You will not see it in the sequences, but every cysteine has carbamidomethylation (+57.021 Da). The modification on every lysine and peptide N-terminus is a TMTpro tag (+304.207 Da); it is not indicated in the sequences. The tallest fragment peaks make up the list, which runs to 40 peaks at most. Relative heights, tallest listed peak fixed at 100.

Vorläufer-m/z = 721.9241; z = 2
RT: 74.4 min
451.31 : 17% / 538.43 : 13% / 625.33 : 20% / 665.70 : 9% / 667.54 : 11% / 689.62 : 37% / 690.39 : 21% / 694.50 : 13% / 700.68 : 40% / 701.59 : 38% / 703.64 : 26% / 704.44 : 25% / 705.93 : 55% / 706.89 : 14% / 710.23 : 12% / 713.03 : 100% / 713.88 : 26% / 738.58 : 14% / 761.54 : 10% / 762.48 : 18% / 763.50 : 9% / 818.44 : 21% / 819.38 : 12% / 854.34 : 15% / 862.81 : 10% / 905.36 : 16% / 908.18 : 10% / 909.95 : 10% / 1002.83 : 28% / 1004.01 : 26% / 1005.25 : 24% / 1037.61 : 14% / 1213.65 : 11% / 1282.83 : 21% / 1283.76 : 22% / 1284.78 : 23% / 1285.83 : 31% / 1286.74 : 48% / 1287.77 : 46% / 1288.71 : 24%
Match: TNNAISSK
How sure: 98%
Mods: only the fixed ones | Molecular formula: C49[13C]14H109N13[15N]4O20 | Theoretical neutral mass: 1441.8386 Da | Error: -3.4 ppm | Cleavages seen: 5 of 7 | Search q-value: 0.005 | Source protein: Serine/threonine-protein kinase Nek1 (NEK1, Q96PY6) | Protein positions: 702-709 | Organism: Homo sapiens | Observed mass: 1441.834 Da
Fragment annotation: 451.31 [y1], 538.43 [y2], 625.33 [y3], 713.03 [p-H2O^2], 738.58 [y4], 818.44 [b5], 819.38 [b5 iso1], 905.36 [b6], 1037.61 [y7]

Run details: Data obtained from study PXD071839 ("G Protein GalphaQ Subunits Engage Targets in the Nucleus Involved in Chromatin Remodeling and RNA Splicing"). The biological material was derived from Homo sapiens. Experimental condition: strain: HEK293A; material: cells; extract: streptavidin pulldown of biotinylated proteins; multiplexed conditions: Galphaq(Q209L)-TurboID, Galphaq(wild type)-TurboID, TurboID-CaaX control. Digestion was done with trypsin. For these measurements the instrument was Orbitrap Fusion and fragmentation was done by CID. Fragment tolerance: 0.5 m/z.